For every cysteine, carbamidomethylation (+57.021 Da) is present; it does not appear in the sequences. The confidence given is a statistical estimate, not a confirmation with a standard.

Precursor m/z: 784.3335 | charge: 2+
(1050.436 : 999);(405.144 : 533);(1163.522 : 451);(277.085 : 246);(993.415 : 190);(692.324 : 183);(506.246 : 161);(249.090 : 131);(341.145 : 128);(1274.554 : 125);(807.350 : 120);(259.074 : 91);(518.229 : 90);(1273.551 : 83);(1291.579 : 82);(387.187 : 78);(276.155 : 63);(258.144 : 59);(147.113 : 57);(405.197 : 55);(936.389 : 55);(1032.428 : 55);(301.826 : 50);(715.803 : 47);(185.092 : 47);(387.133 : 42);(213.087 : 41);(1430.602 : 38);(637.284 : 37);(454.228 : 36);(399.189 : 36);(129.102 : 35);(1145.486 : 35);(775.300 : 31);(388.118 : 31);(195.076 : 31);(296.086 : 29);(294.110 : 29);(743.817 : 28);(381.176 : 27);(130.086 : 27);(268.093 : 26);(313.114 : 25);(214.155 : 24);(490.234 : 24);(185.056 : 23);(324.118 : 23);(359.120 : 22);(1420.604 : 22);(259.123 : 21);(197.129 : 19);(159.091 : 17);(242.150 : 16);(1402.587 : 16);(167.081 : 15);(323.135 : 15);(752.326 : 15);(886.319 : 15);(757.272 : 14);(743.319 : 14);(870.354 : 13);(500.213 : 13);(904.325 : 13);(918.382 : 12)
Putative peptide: M[+15.9949]EQLGGEDWTEEK (0.99)
Modified residues: oxidation on M1
Chemical formula: C65H98N16O27S
Precursor error: +1.0 ppm
Explained intensity: 84%
Bonds covered: 11 of 12
Protein: J domain-containing protein (SMACR_07415, A0A8S8ZLT3)
Location: 380-392
Organism: Sordaria macrospora
Residues whose order the peaks leave open: M1-E2
Fragment matches:
ion	m/z
y1 +K	147.11
y2 +E	276.16
y3 +E	405.20
y4 +T	506.25
y5 +W	692.32
y6 +D	807.35
y7 +E	936.39
y8 +G	993.42
y9 +G	1050.44
y10 +L	1163.52
y11 +Q	1291.58
b2 +M[+15.9949]E	277.09
b3 +Q	405.14
b4 +L	518.23
y1-H2O	129.10
y1-NH3	130.09
y2-H2O	258.14
y3-H2O	387.19
y7-H2O	918.38
y9-H2O	1032.43
y11-NH3	1274.55
y11-H2O^2	637.28
b2-CH4SO	213.09
b2-H2O	259.07
b3-CH4SO	341.15
b3-H2O	387.13
b3-NH3	388.12
b4-CH4SO	454.23
b4-H2O	500.21
a2	249.09
a4	490.23
int QL-CO	214.16
int QL	242.15
int GGED	359.12
Imm-W	159.09

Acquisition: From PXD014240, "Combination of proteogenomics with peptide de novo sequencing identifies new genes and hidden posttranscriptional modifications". Sample organism: Sordaria macrospora. Recorded for this sample: strain: R19027 (wild type); genotype: wild type; genome: PRJNA391581; material: mycelium; time: 7 days; medium: BMM liquid medium; method: trypsin digestion, pH 8. Peptides were produced with trypsin as the protease.